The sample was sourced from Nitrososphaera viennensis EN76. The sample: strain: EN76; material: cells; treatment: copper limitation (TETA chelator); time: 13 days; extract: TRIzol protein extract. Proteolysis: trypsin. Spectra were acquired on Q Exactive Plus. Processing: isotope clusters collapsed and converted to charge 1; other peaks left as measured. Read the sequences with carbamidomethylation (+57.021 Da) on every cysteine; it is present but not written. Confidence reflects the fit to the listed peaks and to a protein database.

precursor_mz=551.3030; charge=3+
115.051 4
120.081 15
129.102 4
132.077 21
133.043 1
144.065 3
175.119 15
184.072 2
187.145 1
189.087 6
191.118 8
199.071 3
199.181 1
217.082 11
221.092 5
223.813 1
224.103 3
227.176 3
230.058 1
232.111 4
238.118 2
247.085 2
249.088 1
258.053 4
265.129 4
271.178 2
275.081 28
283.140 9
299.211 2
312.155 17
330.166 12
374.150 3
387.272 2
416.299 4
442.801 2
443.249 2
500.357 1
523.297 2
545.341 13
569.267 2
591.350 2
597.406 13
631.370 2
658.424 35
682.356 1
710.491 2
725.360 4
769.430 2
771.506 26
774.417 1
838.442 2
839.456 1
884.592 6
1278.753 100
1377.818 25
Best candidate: NCVPAERDIPIVLR
Confidence: 99%
Mods: only the fixed ones; Elemental formula: C71H122N22O21S; Monoisotopic mass: 1650.8876 Da; Bond coverage: 9 of 13; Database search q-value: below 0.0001; From protein: Putative aldolase LsrF (lsrF, A0A060HEH8); Location: 63-76; Organism: Nitrososphaera viennensis; Precursor neutral mass: 1650.887 Da; Stretches of unproven order: A5-D8, V12-L13
Fragment ions: y11 1278.75; b2 275.08; y12 1377.82; y1 175.12; y5 597.41; b2-NH3 258.05; b3 374.15; internal PAERD 569.27; y11-NH3²⁺ 631.37; y13²⁺ 769.43; y10²⁺ 591.35; y2-NH3 271.18; y6 710.49; y3 387.27; a2 247.09; y5²⁺ 299.21; internal PAERDI 682.36; y4 500.36; imm(C(cam)) 133.04